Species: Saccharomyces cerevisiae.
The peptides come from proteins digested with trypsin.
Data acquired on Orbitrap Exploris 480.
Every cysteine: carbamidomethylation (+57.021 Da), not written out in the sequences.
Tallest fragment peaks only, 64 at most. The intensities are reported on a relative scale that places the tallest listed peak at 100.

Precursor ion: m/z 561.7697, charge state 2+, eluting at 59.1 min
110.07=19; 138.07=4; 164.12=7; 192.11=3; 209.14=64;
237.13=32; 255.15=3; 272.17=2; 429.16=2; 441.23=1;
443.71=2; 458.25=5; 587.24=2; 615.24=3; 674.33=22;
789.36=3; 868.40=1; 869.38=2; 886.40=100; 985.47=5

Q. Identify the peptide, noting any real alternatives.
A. HVPDSEWPR - almost certain, 99%

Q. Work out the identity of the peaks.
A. 110.07: imm(H); 209.14: a2; 237.13: b2; 255.15: y2-NH3; 272.17: y2; 429.16: int. PDSE; 441.23: y3-NH3; 443.71: y7(2+); 458.25: y3; 615.24: int. PDSEW; 674.33: y5; 789.36: y6; 868.40: y7-H2O; 869.38: y7-NH3; 886.40: y7; 985.47: y8

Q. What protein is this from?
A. Cytochrome c oxidase subunit 13, mitochondrial (COX13, P32799), residues 86 to 94.

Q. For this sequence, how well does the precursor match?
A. Using the theoretical m/z of 561.7700, one obtains an error of -0.5 ppm.

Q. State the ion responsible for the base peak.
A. m/z 886.40 represents y7, namely the last 7 residues (PDSEWPR), charge 1+.

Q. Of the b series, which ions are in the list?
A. b2.